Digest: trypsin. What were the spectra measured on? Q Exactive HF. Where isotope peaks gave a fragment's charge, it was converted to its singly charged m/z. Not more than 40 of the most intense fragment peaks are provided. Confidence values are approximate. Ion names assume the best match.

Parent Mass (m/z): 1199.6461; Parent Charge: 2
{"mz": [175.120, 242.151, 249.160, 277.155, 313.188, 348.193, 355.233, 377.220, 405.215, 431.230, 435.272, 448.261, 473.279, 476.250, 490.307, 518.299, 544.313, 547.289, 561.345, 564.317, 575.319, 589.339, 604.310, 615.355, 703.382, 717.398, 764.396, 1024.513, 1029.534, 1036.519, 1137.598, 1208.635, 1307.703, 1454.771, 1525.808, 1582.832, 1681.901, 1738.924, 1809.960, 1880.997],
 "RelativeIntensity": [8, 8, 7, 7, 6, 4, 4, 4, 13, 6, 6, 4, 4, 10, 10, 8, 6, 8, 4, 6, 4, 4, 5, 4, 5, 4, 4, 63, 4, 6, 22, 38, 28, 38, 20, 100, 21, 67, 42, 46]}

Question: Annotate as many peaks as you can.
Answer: 175.12 -> y1 | 435.27 -> y3 | 564.32 -> y4 | 764.40 -> y6 | 1024.51 -> y8 | 1137.60 -> y9 | 1208.64 -> y10 | 1307.70 -> y11 | 1454.77 -> y12 | 1525.81 -> y13 | 1582.83 -> y14 | 1681.90 -> y15 | 1738.92 -> y16 | 1809.96 -> y17 | 1881.00 -> y18 | 277.16 -> b2 | 348.19 -> b3 | 405.22 -> b4 | 518.30 -> b5 | 589.34 -> b6 | 717.40 -> b8 | 547.29 -> y4-NH3 | 249.16 -> a2 | 377.22 -> a4 | 490.31 -> a5 | 561.35 -> a6 | 242.15 -> internal-LAG | 313.19 -> internal-AGIA | 355.23 -> internal-LAGI

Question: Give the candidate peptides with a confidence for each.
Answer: {"YLAGIAAGVGAFVALPYAEEFIR": 0.99}

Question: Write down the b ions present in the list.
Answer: b2, b3, b4, b5, b6 and b8.

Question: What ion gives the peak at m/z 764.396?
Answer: The ion at m/z 764.396 is y6, corresponding to the last 6 residues (AEEFIR), charge 1+.